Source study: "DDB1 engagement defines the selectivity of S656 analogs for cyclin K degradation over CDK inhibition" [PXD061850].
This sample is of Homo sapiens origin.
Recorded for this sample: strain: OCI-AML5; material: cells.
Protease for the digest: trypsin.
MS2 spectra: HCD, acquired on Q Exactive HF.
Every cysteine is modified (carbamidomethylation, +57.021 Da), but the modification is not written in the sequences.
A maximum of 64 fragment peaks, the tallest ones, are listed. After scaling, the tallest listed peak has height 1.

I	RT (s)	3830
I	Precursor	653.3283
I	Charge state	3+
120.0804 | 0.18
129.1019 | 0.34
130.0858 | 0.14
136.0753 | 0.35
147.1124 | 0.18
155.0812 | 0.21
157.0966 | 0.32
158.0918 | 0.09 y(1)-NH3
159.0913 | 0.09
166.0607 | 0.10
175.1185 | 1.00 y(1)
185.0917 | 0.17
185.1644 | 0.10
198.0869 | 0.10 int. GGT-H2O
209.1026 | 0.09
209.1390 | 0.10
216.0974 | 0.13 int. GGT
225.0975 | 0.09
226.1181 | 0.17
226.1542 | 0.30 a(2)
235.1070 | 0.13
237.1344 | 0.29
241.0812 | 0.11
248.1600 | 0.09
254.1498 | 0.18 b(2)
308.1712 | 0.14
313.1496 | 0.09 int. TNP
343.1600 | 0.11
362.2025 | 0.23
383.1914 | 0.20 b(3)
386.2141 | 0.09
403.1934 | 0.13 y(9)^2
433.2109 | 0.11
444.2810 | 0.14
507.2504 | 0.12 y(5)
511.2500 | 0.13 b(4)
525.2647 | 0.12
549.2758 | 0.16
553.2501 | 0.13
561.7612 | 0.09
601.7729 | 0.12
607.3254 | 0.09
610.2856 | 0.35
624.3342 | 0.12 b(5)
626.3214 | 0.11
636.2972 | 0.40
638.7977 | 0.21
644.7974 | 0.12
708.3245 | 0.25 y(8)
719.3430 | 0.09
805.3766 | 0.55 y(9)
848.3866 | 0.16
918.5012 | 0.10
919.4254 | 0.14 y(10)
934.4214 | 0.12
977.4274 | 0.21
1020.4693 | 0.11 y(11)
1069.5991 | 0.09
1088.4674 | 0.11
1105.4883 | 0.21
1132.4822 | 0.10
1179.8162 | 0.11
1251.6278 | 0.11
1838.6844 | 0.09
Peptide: [+26.0157]-NLEQLGGTVTNPGGSGTSSR - good, 90%
PTMs: an acetaldehyde adduct on the N-terminus
Error: +6.6 ppm
Explained intensity: 33%
Bonds covered: 10 of 19
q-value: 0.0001
From protein: Syntaxin-binding protein 2 (STXBP2, Q15833)
Residues: 440-459
Organism: Homo sapiens
Order taken from the database: N1-L2, G6-V9, G13-S15, G16-S19